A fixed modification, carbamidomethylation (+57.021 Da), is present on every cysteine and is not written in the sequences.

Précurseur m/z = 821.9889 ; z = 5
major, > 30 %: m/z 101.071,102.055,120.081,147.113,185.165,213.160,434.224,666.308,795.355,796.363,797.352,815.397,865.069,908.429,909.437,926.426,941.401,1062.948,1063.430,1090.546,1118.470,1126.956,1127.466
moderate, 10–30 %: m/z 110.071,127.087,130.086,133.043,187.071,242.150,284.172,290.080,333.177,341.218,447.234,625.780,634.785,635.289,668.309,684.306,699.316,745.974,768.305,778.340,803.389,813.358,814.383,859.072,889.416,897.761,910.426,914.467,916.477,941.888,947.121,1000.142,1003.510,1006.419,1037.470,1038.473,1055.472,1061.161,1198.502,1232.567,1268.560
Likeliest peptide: GPQLFHMDPSGTFVQCDARAIGSASEGAQSSLQEVYHK (0.90)
Theoretical neutral mass: 4104.9058 Da
Matched intensity: 38%
Cleavages seen: 12 of 37
Species: Homo sapiens
Annotated peaks:
imm(Q) 101.071
imm(E) 102.055
imm(H) 110.071
imm(F) 120.081
a2+ 127.087
y1-NH3+ 130.086
imm(C(cam)) 133.043
y1+ 147.113
int(AIG) 242.150
y2+ 284.172
y3+ 447.234
b12-H2O++ 625.780
b12++ 634.785
b12++ M+1 635.289
b13-H2O++ 699.316
y6+ 803.389
b15-NH3++ 813.358
y17++ 889.416
y25+++ 897.761
y7+ 916.477
b8+ 926.426
y8+ 1003.510
b9-NH3+ 1006.419
y9+ 1090.546
y23++ 1232.567
b12+ 1268.560

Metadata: Sampled organism(s): Homo sapiens. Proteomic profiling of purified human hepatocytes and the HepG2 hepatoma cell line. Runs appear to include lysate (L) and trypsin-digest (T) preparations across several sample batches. Experimental condition: method: Q Exactive, LC-MS/MS. The digest was prepared with trypsin. Note that fragmentation was by HCD.